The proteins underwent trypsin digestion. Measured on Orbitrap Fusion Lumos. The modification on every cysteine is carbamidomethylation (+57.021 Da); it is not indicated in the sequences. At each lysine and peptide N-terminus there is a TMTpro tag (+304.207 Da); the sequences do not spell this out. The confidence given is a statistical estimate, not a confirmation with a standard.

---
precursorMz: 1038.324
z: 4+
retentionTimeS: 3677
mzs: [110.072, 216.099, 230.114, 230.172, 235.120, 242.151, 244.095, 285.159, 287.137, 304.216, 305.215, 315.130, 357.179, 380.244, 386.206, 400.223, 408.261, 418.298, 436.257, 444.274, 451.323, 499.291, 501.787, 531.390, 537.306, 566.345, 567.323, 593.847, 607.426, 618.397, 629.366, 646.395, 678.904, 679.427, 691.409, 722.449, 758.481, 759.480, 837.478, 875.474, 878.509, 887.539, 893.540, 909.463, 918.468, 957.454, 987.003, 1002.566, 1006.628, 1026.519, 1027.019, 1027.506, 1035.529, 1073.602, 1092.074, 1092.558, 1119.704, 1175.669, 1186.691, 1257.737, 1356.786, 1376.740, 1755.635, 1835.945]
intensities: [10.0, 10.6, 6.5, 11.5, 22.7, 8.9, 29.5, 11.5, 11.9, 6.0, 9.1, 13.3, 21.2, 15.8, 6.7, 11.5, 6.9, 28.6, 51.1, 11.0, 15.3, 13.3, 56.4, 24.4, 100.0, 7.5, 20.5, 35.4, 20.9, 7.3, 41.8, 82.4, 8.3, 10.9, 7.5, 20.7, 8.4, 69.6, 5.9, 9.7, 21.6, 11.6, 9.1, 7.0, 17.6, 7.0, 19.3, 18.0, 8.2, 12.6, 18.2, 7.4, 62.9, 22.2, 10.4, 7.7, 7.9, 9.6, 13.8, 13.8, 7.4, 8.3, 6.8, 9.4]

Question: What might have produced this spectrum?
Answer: MPIIQDALAVLTNAVIIPHSGWENSPLQDDRK 99%

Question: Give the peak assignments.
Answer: 646.395 -> b3, 759.480 -> b4, 1035.529 -> y15²⁺, 436.257 -> b1, 244.095 -> QD internal, 235.120 -> PH internal, 1073.602 -> b7, 357.179 -> IQD internal, 607.426 -> y2, 722.449 -> y3, 987.003 -> y14²⁺, 1027.019 -> y15-NH3²⁺, 1002.566 -> b6, 918.468 -> y13²⁺, 451.323 -> y1, 1186.691 -> b8, 1257.737 -> b9, 315.130 -> QDA internal, 1026.519 -> y15-H2O²⁺, 287.137 -> TNA internal, 887.539 -> b5, 285.159 -> NAV internal, 400.223 -> LTNA internal, 216.099 -> TN internal, 1092.074 -> y16²⁺, 110.072 -> Imm-H, 1175.669 -> y7, 1835.945 -> y13, 305.215 -> tag ion, 242.151 -> IQ internal, 1376.740 -> y9, 1356.786 -> b10, 618.397 -> a3, 909.463 -> y13-H2O²⁺, 408.261 -> a1, 386.206 -> TNAV internal, 304.216 -> y2²⁺, 837.478 -> y4

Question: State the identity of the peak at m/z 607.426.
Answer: Peak m/z 607.426 -> y2: the last 2 residues (RK), charge 1+.

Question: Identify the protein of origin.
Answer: Catenin delta-2 (Ctnnd2, O35927), residues 669 to 700.

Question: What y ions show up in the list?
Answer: y1, y2, y3, y4, y7, y9, y13, y14, y15 and y16.